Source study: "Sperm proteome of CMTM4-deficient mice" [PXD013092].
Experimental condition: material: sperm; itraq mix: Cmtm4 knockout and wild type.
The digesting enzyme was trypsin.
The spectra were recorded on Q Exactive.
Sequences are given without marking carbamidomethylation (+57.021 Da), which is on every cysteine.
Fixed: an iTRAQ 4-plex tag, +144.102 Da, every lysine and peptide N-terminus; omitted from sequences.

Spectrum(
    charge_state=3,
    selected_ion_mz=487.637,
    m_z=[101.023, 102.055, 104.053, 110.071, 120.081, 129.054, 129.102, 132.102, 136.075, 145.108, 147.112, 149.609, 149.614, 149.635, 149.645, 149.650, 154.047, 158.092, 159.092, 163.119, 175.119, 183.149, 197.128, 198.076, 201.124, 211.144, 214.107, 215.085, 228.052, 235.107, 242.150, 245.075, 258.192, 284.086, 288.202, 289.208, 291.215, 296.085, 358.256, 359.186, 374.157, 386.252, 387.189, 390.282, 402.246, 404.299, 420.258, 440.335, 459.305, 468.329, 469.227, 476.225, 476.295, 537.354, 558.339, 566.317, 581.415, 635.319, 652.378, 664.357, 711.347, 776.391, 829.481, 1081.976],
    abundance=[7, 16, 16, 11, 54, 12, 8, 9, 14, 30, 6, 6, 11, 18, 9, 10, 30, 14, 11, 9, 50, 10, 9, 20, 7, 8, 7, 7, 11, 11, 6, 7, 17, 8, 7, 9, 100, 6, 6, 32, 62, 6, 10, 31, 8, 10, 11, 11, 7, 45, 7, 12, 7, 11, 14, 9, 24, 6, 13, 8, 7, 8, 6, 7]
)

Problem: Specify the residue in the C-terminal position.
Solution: Lysine [K].

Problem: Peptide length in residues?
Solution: Number of residues: 10.

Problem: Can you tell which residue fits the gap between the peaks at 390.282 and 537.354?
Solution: The interval measures 147.072 and matches phenylalanine (F), residue mass 147.068.

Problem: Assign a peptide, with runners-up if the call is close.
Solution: LPLIVEDFVK
Match probability: 99%

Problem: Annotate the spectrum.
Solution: {"Imm-E": 102.055, "Imm-F": 120.081, "whole tag": 145.108, "b1": 258.192, "y1": 291.215, "y2": 390.282, "a3": 440.335, "b3": 468.329, "y3": 537.354, "b4": 581.415, "y4": 652.378}

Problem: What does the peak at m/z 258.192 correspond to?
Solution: The peak at m/z 258.192 is b1: the first residue (L), charge 1+.

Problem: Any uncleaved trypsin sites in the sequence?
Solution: Count: 0.

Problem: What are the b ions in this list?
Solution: b1, b3 and b4.